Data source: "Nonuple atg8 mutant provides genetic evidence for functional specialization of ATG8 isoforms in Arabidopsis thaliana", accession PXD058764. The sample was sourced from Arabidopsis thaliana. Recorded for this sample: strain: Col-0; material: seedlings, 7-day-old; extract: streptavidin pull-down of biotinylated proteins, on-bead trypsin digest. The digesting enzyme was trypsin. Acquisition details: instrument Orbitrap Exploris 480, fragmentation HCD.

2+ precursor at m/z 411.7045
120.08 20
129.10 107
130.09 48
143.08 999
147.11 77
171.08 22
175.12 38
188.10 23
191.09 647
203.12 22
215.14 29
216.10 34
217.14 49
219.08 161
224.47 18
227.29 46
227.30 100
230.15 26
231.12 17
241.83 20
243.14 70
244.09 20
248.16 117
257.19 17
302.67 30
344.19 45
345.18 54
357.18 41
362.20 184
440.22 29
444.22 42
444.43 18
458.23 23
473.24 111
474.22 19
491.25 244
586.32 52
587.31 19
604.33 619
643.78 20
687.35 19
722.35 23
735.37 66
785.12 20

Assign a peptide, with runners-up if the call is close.
SMLENTK
How sure: 99%

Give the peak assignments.
- a2, 191.09
- y5, 604.33
- y4, 491.25
- y3, 362.20
- b2, 219.08
- y2, 248.16
- y4-18, 473.24
- y1-18, 129.10
- y1, 147.11
- internal LE, 243.14
- y6, 735.37
- y3-17, 345.18
- y5-18, 586.32
- y1-17, 130.09
- y3-18, 344.19
- internal LEN, 357.18
- internal NT, 216.10
- y5^2, 302.67
- internal LE-28, 215.14
- y2-18, 230.15
- internal NT-28, 188.10
- internal LENT, 458.23
- internal EN, 244.09
- y5-17, 587.31
- y4-17, 474.22